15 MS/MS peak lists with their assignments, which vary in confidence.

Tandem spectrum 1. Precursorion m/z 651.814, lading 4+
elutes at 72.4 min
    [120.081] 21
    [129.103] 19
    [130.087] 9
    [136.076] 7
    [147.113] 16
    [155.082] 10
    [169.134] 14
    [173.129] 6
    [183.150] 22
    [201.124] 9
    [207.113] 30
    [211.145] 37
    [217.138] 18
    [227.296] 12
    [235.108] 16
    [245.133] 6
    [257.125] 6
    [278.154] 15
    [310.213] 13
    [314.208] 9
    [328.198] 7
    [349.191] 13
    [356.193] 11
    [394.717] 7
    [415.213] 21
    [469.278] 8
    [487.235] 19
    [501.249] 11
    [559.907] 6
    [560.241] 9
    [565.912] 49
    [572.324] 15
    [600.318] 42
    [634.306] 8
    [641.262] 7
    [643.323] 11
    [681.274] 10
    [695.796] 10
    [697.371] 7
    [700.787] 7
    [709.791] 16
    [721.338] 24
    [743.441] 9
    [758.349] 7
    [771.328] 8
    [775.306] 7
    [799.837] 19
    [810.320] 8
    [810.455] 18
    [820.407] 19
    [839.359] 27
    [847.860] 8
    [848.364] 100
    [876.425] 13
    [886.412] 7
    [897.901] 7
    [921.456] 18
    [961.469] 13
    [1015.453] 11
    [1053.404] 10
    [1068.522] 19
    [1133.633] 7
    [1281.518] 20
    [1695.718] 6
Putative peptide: IMGAAGVPLVPGYH[+15.9949]GH[+15.9949]EQDIDHMK - tentative
Fragment annotation: {"129.103": "y1-H2O", "130.087": "y1-NH3", "136.076": "imm(Y)", "147.113": "y1", "155.082": "int(PG)", "183.150": "int(PL-CO)", "211.145": "int(PL)", "217.138": "a2", "245.133": "b2", "257.125": "int(GAAG)", "278.154": "y2", "310.213": "int(VPL)", "415.213": "y3", "501.249": "b6", "565.912": "y14+++", "572.324": "a7", "600.318": "b7", "643.323": "y5", "681.274": "int(PGYH[+15.9949]GH[+15.9949])", "697.371": "b8", "758.349": "y6", "771.328": "y12++", "799.837": "y13++", "810.455": "b9", "839.359": "y14-H2O++", "848.364": "y14++", "886.412": "y7", "897.901": "y15++", "1015.453": "y8", "1695.718": "y14"}

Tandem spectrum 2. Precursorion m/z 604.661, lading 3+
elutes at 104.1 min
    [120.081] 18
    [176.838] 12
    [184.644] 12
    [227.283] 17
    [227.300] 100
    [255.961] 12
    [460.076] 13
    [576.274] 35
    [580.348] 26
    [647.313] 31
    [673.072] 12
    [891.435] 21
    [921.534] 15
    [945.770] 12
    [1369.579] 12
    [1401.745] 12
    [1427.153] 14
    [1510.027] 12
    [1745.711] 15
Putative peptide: PAVVNVIIDPFAGAESGR - tentative
Fragment annotation: {"120.081": "imm(F)", "576.274": "y6", "580.348": "b6", "647.313": "y7", "891.435": "y9"}

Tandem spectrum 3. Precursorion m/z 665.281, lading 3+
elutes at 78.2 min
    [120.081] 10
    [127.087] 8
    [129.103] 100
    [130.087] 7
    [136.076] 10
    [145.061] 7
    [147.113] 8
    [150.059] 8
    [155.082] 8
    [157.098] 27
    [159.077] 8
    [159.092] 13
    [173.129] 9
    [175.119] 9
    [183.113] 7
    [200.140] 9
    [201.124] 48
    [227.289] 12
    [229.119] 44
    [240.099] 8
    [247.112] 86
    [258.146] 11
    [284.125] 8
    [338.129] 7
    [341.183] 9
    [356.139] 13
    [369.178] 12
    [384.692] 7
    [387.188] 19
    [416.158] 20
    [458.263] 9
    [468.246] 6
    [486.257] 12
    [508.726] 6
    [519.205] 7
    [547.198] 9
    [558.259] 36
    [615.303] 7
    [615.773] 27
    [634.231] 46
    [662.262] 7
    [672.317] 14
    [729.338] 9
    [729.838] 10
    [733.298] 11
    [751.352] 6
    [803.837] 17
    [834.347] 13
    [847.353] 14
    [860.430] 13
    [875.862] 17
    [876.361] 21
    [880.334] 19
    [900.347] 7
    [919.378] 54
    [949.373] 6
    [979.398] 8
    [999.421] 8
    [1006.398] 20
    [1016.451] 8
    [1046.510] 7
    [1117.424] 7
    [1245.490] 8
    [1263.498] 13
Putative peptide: GVSGSC[+45.9877]NIDVVC[+45.9877]PEGD[-18.0106]GRR - tentative / GVSGSC[+45.9877]NIDVVC[+45.9877]PE[-18.0106]GDGRR - tentative
The peaks do not settle the modification site.
Species: Achromobacter lyticus
Fragment annotation, taking the likeliest candidate: {"129.103": "a2", "157.098": "b2", "175.119": "y1", "284.125": "int(PEG)", "384.692": "y7++", "508.726": "y9++", "558.259": "y10++", "615.773": "y11++", "672.317": "y12++", "729.338": "y13++", "729.838": "y13++ iso1", "751.352": "y7-NH3", "803.837": "y14++", "847.353": "y15++", "875.862": "y16++", "876.361": "y16++ iso1", "900.347": "y8-NH3", "919.378": "y17++", "999.421": "y9-NH3", "1016.451": "y9"}

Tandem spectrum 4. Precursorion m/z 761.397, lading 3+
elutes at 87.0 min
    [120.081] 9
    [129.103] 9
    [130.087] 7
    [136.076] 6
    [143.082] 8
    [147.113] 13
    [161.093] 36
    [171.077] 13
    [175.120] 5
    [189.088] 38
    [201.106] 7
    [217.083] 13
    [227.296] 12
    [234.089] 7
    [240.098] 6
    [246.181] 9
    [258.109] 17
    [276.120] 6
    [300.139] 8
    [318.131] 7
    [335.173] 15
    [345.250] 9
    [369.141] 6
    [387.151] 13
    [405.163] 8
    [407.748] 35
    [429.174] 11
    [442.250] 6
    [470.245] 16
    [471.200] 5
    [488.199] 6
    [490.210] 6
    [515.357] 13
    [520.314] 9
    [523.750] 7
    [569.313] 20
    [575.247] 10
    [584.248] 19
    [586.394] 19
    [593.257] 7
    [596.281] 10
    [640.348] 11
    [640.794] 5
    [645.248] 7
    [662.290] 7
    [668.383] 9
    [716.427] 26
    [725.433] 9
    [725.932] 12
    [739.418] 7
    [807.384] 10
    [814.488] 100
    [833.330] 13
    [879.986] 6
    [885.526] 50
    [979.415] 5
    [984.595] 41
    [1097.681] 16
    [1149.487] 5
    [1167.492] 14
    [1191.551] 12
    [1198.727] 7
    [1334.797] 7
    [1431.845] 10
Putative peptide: TSSETSSH[+15.9949]PPGTIVAPMAGLVVK - fair
Fragment annotation: {"129.103": "y1-H2O", "130.087": "y1-NH3", "147.113": "y1", "161.093": "a2", "171.077": "b2-H2O", "189.088": "b2", "217.083": "int(SE)", "246.181": "y2", "258.109": "b3-H2O", "276.120": "b3", "300.139": "int(APM)", "318.131": "int(SET)", "345.250": "y3", "387.151": "b4-H2O", "405.163": "b4", "407.748": "y8++", "429.174": "int(TSSH[+15.9949])", "470.245": "int(PMAGL)", "488.199": "b5-H2O", "515.357": "y5", "569.313": "int(PMAGLV)", "584.248": "b12-H2O++", "586.394": "y6", "593.257": "b12++", "640.794": "b13-H2O++", "716.427": "y15-H2O++", "725.433": "y15++", "725.932": "y15++ iso1", "814.488": "y8", "833.330": "b8", "879.986": "y18-H2O++", "885.526": "y9", "984.595": "y10", "1097.681": "y11", "1167.492": "b12-H2O", "1198.727": "y12", "1334.797": "y14-H2O", "1431.845": "y15-H2O"}

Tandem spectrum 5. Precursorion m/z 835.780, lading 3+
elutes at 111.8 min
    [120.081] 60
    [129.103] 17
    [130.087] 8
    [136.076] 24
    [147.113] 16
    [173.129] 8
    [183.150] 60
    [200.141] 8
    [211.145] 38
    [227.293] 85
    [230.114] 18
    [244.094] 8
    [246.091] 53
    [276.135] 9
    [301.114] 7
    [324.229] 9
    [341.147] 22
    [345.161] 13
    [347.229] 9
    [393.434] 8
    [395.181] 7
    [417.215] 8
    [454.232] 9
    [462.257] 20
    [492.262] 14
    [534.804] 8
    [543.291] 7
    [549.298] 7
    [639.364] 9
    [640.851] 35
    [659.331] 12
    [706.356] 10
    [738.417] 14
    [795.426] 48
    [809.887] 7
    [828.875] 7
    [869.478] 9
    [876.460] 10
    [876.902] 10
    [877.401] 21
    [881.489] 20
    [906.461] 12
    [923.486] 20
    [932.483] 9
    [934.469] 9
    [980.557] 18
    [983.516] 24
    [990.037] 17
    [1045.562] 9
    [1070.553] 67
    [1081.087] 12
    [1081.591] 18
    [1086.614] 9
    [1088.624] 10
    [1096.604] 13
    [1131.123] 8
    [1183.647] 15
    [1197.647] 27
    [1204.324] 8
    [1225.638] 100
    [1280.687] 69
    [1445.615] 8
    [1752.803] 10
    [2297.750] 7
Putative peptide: MNVGTRPINLEPIFQGYIDSLK - firm
Calculated mass: 2504.3097 Da
Species: Homo sapiens
Fragment annotation: {"120.081": "imm(F)", "129.103": "y1-H2O", "130.087": "y1-NH3", "136.076": "imm(Y)", "147.113": "y1", "183.150": "int(PI-CO)", "211.145": "int(PI)", "246.091": "b2", "276.135": "int(FQ)", "345.161": "b3", "347.229": "y3", "454.232": "int(NLEP)", "462.257": "y4", "492.262": "b9++", "543.291": "int(PIFQG)", "640.851": "y11++", "659.331": "b6", "706.356": "int(PIFQGY)", "738.417": "y6", "795.426": "y7", "869.478": "b8", "906.461": "y8-NH3", "923.486": "y8", "983.516": "b9", "1070.553": "y9", "1081.087": "y19++", "1081.591": "y19++ iso1", "1096.604": "b10", "1183.647": "y10", "1197.647": "a11", "1225.638": "b11", "1280.687": "y11"}

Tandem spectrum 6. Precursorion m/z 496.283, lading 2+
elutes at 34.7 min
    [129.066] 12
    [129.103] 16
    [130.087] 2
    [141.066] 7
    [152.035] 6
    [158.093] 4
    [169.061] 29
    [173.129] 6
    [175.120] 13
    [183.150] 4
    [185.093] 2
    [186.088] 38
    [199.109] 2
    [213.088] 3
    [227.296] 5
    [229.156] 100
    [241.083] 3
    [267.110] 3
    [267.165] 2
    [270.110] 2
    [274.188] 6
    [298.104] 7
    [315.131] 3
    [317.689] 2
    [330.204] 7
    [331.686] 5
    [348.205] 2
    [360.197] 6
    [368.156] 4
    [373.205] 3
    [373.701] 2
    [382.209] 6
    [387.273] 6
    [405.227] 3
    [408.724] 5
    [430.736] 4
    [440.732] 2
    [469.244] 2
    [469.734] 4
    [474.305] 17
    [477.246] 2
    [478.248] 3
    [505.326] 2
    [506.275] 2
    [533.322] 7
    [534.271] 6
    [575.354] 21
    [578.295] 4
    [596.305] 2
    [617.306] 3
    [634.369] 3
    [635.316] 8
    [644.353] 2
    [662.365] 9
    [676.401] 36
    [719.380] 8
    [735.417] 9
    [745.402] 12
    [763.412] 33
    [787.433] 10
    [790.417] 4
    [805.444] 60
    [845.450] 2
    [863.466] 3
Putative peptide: KGPLHETPI - firm
Calculated mass: 990.5498 Da
Fragment annotation: {"229.156": "y2", "267.165": "b5++", "330.204": "y3", "331.686": "b6++", "348.205": "int(PLH)", "368.156": "int(HET)", "373.205": "b7-H2O++", "373.701": "b7-NH3++", "382.209": "b7++", "405.227": "int(GPLH)", "430.736": "b8++", "477.246": "int(PLHE)", "505.326": "a5", "533.322": "b5", "578.295": "y5-H2O", "596.305": "y5", "634.369": "a6", "644.353": "b6-H2O", "662.365": "b6", "735.417": "a7", "745.402": "b7-H2O", "763.412": "b7", "845.450": "y8-H2O", "863.466": "y8"}

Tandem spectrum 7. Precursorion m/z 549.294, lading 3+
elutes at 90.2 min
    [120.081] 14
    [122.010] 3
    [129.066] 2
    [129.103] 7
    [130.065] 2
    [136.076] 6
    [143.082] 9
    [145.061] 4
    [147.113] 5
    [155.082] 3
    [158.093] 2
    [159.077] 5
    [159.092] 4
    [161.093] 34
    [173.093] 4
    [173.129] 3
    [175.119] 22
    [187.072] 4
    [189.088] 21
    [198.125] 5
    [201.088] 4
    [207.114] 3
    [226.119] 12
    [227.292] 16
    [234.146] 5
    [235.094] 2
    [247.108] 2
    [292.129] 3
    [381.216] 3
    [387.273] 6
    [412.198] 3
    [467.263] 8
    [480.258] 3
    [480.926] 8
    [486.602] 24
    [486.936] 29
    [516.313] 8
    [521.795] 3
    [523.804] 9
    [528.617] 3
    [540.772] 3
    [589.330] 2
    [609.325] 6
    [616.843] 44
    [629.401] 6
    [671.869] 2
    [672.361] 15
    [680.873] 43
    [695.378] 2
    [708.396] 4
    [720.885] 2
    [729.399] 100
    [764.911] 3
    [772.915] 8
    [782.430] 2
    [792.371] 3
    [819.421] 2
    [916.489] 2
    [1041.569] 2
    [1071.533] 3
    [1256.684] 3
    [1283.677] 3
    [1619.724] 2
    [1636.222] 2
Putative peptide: no confident match

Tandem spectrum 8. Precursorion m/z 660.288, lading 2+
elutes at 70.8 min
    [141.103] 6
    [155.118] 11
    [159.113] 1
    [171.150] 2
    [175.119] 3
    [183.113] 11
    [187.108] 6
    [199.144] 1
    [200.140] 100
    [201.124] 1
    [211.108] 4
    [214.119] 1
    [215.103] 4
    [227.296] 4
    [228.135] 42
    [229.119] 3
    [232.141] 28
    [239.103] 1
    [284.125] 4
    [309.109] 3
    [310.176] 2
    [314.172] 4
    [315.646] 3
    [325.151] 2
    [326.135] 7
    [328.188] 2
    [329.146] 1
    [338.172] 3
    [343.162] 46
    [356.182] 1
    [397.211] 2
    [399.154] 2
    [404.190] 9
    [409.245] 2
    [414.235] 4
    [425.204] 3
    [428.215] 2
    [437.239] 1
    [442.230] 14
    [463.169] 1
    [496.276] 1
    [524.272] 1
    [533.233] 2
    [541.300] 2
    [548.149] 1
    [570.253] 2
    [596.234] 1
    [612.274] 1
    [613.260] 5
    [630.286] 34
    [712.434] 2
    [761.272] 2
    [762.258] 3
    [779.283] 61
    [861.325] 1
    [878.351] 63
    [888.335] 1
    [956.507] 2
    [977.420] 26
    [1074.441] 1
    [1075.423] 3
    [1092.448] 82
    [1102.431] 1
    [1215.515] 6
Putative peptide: NIDVVC[+45.9877]PEGDGR - firm
Calculated mass: 1318.5646 Da
Species: Achromobacter lyticus
Fragment annotation: {"171.150": "int(VV-CO)", "175.119": "y1", "187.108": "int(DV-CO)", "199.144": "int(VV)", "200.140": "a2", "201.124": "int(ID-CO)", "211.108": "b2-NH3", "215.103": "int(DV)", "228.135": "b2", "229.119": "int(ID)", "232.141": "y2", "284.125": "int(PEG)", "314.172": "int(DVV)", "315.646": "y6++", "325.151": "b3-H2O", "326.135": "b3-NH3", "328.188": "int(IDV)", "343.162": "b3", "399.154": "int(PEGD)", "404.190": "y4", "414.235": "a4", "425.204": "b4-NH3", "442.230": "b4", "463.169": "int(DVVC[+45.9877])", "524.272": "b5-NH3", "533.233": "y5", "541.300": "b5", "612.274": "y6-H2O", "613.260": "y6-NH3", "630.286": "y6", "761.272": "y7-H2O", "762.258": "y7-NH3", "779.283": "y7", "861.325": "y8-NH3", "878.351": "y8", "977.420": "y9", "1074.441": "y10-H2O", "1075.423": "y10-NH3", "1092.448": "y10"}

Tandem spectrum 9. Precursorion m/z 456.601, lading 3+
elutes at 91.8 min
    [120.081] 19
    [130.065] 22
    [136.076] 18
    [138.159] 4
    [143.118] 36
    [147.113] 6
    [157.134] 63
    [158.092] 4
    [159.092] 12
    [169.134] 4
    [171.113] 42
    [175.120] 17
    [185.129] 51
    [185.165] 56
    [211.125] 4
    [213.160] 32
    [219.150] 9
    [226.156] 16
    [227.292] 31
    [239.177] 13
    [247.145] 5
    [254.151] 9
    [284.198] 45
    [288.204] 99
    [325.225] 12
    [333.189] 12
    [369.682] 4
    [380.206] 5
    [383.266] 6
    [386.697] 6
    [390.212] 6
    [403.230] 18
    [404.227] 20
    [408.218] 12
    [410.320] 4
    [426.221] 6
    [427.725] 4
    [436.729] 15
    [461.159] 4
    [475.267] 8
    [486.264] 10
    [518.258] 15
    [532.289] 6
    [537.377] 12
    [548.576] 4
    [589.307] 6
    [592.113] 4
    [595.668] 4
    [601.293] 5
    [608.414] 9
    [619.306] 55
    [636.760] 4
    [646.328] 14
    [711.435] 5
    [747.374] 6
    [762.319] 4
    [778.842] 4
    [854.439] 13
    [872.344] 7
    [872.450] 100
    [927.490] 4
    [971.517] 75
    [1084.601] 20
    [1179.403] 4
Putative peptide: IAVLVGT[-18.0106]ITDDLR - good
Calculated mass: 1366.7820 Da
Fragment annotation: {"143.118": "int(AV-CO)", "157.134": "a2", "158.092": "y1-NH3", "171.113": "int(AV)", "175.120": "y1", "185.129": "b2", "185.165": "int(VL-CO)", "213.160": "int(VL)", "254.151": "int(GT[-18.0106]I)", "284.198": "b3", "288.204": "y2", "383.266": "int(AVLV)", "403.230": "y3", "408.218": "y7++", "427.725": "y8-H2O++", "436.729": "y8++", "486.264": "y9++", "518.258": "y4", "601.293": "y5-H2O", "619.306": "y5", "854.439": "y8-H2O", "872.450": "y8", "971.517": "y9", "1084.601": "y10"}

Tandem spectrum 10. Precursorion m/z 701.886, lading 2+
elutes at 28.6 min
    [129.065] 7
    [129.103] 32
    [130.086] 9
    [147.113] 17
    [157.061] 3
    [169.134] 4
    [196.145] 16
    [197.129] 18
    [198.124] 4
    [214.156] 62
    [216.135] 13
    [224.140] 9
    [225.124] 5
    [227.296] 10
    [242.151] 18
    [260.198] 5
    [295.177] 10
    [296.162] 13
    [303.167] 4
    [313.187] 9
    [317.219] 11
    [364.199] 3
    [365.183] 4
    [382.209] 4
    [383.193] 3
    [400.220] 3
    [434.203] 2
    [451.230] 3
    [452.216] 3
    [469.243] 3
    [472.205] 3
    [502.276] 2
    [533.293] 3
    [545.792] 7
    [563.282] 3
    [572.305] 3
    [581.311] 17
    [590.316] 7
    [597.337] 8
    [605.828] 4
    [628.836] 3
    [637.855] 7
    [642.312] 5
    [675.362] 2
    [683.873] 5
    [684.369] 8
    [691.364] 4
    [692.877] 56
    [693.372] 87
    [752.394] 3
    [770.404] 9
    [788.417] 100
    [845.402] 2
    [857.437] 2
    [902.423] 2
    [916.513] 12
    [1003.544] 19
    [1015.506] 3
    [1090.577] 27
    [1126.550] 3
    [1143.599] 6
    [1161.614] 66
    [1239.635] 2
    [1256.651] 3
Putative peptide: QIASSKPTGSEGLK - good
Calculated mass: 1401.7464 Da
Fragment annotation: {"129.103": "y1-H2O", "130.086": "y1-NH3", "147.113": "y1", "198.124": "int(SK-H2O)", "214.156": "a2", "216.135": "int(SK)", "224.140": "b2-H2O", "225.124": "b2-NH3", "242.151": "b2", "260.198": "y2", "295.177": "b3-H2O", "296.162": "b3-NH3", "303.167": "int(SSK)", "313.187": "b3", "317.219": "y3", "382.209": "b4-H2O", "383.193": "b4-NH3", "400.220": "b4", "469.243": "b5-H2O", "472.205": "int(PTGSE)", "502.276": "y10++", "533.293": "y5", "545.792": "y11++", "563.282": "b12-H2O++", "572.305": "y6-H2O", "581.311": "y12++", "590.316": "y6", "597.337": "b6-H2O", "637.855": "y13++", "691.364": "y7", "692.877": "precursor-H2O++", "693.372": "precursor-NH3++", "770.404": "y8-H2O", "788.417": "y8", "916.513": "y9", "1003.544": "y10", "1090.577": "y11", "1126.550": "b12-NH3", "1143.599": "y12-H2O", "1161.614": "y12", "1239.635": "b13-NH3", "1256.651": "b13"}

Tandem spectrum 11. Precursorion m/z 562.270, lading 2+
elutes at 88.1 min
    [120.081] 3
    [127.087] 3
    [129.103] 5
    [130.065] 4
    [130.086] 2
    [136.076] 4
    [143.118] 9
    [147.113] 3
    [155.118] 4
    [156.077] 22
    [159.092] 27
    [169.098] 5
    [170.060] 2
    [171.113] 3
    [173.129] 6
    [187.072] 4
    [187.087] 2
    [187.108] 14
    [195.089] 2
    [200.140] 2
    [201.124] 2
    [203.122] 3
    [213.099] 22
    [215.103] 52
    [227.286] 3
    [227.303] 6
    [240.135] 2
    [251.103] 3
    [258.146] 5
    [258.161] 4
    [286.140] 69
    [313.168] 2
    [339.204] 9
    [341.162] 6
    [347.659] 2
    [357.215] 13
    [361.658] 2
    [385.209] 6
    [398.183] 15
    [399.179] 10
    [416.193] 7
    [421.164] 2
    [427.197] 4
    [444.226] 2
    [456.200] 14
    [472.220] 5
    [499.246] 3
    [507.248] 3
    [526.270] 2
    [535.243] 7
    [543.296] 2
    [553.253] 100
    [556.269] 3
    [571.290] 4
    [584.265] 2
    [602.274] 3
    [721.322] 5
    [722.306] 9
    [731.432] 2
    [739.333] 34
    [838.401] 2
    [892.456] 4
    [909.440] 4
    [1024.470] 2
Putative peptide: VDAVWPGWGH - firm
Calculated mass: 1122.5247 Da
Fragment annotation: {"143.118": "int(AV-CO)", "156.077": "y1", "159.092": "imm(W)", "171.113": "int(AV)", "187.072": "int(DA)", "187.108": "a2", "195.089": "y2-H2O", "213.099": "y2", "215.103": "b2", "258.146": "a3", "286.140": "b3", "341.162": "int(WPG)", "357.215": "a4", "385.209": "b4", "398.183": "int(PGWG)", "399.179": "y3", "456.200": "y4", "472.220": "int(DAVW)", "543.296": "a5", "553.253": "y5", "571.290": "b5", "739.333": "y6", "838.401": "y7", "909.440": "y8", "1024.470": "y9"}

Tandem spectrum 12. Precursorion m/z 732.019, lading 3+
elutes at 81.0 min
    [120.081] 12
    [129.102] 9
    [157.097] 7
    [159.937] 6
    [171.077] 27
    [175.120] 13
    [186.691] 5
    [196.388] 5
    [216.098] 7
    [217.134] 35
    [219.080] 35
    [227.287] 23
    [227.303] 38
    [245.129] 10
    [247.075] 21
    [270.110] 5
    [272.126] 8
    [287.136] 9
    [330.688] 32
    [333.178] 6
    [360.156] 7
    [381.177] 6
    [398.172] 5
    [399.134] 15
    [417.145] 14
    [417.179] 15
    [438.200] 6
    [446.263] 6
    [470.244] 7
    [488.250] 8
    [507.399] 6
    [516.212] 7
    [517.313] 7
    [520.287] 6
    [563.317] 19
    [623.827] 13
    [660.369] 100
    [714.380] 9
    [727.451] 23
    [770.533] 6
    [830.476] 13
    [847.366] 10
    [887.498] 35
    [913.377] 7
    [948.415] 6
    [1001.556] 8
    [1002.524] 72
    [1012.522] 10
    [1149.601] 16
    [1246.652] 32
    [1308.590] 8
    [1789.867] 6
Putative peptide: DMSTVQNATPFN[+0.9840]GVAPSTTVR - firm
Calculated mass: 2193.0372 Da
Fragment annotation: {"120.081": "imm(F)", "129.102": "int(GV-CO)", "157.097": "int(GV)", "175.120": "y1", "217.134": "int(PF-CO)", "219.080": "a2", "245.129": "int(PF)", "247.075": "b2", "272.126": "int(N[+0.9840]GV)", "287.136": "int(NAT)", "330.688": "y6++", "360.156": "int(PFN[+0.9840])", "417.145": "b4-H2O", "417.179": "int(PFN[+0.9840]G)", "516.212": "b5-H2O", "563.317": "y5", "623.827": "y12++", "660.369": "y6", "714.380": "y7-NH3", "830.476": "y8", "847.366": "b8", "887.498": "y9", "948.415": "b9", "1002.524": "y10", "1149.601": "y11", "1246.652": "y12"}

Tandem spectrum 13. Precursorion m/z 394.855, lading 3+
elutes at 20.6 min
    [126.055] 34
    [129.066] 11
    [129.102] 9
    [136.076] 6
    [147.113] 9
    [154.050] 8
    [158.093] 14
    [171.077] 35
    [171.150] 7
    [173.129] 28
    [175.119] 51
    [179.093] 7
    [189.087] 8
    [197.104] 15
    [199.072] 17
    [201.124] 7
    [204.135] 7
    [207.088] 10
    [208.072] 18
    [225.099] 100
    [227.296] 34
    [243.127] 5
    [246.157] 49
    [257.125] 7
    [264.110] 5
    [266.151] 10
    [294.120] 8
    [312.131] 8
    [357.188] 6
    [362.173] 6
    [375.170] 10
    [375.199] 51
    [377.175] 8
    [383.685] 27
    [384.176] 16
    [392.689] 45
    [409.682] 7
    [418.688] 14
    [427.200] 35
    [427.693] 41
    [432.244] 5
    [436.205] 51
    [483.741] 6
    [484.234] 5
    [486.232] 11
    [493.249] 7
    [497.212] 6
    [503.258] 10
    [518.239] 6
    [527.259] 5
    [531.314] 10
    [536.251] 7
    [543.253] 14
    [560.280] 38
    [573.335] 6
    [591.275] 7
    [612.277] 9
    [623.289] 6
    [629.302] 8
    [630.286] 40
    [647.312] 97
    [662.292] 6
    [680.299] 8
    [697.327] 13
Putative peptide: ESLS[-18.0106]HSGQEAR - fair / ES[-18.0106]LSHSGQEAR - speculative
The peaks do not settle the modification site.
Fragment annotation, taking the likeliest candidate: {"158.093": "y1-NH3", "173.129": "int(SL-CO)", "175.119": "y1", "179.093": "int(S[-18.0106]H-CO)", "189.087": "a2", "197.104": "int(HS-CO)", "199.072": "b2-H2O", "201.124": "int(SL)", "207.088": "int(S[-18.0106]H)", "225.099": "int(HS)", "243.127": "y4-H2O++", "246.157": "y2", "294.120": "int(S[-18.0106]HS)", "357.188": "y3-H2O", "375.199": "y3", "383.685": "y7-H2O++", "384.176": "y7-NH3++", "392.689": "y7++", "418.688": "y8-NH3++", "427.200": "y8++", "483.741": "y9++", "486.232": "y4-NH3", "503.258": "y4", "518.239": "b5-H2O", "527.259": "y10++", "536.251": "b5", "543.253": "y5-NH3", "560.280": "y5", "629.302": "y6-H2O", "630.286": "y6-NH3", "647.312": "y6", "662.292": "b7-H2O", "680.299": "b7"}

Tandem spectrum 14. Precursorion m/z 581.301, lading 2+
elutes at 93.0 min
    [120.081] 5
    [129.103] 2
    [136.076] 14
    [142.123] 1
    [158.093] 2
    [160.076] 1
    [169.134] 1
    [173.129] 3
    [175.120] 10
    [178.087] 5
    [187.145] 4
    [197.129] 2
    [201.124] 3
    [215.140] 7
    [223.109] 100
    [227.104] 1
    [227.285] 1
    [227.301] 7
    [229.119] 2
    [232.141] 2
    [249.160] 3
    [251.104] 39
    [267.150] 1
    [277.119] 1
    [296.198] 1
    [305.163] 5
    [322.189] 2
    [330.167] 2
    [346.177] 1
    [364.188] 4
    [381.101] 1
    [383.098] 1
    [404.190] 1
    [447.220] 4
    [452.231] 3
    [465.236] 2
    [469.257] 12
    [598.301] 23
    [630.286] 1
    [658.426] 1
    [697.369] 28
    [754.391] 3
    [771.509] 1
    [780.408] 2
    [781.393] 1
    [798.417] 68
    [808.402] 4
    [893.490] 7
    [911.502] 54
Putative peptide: SYLTVEFFR - firm
Calculated mass: 1160.5866 Da
Species: Arabidopsis thaliana
Fragment annotation: {"120.081": "imm(F)", "136.076": "imm(Y)", "158.093": "y1-NH3", "173.129": "int(TV-CO)", "175.120": "y1", "187.145": "int(LT-CO)", "197.129": "int(LT-H2O)", "201.124": "int(TV)", "215.140": "int(LT)", "223.109": "a2", "229.119": "int(VE)", "251.104": "b2", "277.119": "int(EF)", "305.163": "y2-NH3", "322.189": "y2", "330.167": "int(TVE)", "346.177": "b3-H2O", "364.188": "b3", "447.220": "b4-H2O", "452.231": "y3-NH3", "465.236": "b4", "469.257": "y3", "598.301": "y4", "697.369": "y5", "780.408": "y6-H2O", "781.393": "y6-NH3", "798.417": "y6", "893.490": "y7-H2O", "911.502": "y7"}

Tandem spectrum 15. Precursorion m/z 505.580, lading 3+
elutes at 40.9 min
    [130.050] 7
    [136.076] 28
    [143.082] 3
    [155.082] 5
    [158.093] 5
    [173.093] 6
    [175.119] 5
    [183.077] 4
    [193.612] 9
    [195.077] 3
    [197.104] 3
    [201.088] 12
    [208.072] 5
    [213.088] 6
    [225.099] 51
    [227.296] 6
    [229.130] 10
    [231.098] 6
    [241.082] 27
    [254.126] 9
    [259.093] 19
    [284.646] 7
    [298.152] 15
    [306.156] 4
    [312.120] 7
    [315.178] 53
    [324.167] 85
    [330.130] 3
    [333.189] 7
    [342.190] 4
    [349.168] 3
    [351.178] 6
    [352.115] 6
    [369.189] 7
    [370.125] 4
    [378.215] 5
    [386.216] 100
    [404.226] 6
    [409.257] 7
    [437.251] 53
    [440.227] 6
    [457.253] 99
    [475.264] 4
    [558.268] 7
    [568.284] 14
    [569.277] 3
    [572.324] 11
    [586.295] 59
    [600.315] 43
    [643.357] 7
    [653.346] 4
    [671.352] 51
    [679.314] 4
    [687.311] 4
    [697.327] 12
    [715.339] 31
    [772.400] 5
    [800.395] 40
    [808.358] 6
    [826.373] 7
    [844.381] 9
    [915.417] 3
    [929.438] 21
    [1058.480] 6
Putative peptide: not identified

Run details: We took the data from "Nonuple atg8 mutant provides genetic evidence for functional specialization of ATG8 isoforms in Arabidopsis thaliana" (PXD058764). The sample analysed here came from Arabidopsis thaliana. Seedlings in ½ MS or nitrogen-free ½ MS overnight, 50 µM biotin 1 h; streptavidin pull-down, on-bead trypsin digestion; nanoLC C18 120 min gradient, Orbitrap Exploris 480 DDA with FAIMS (CV −45/−60/−75 V). Conditions of this sample: strain: Col-0; material: seedlings, 7-day-old; extract: streptavidin pull-down of biotinylated proteins, on-bead trypsin digest. Proteins were digested with trypsin. How were the spectra acquired? On Orbitrap Exploris 480, using HCD.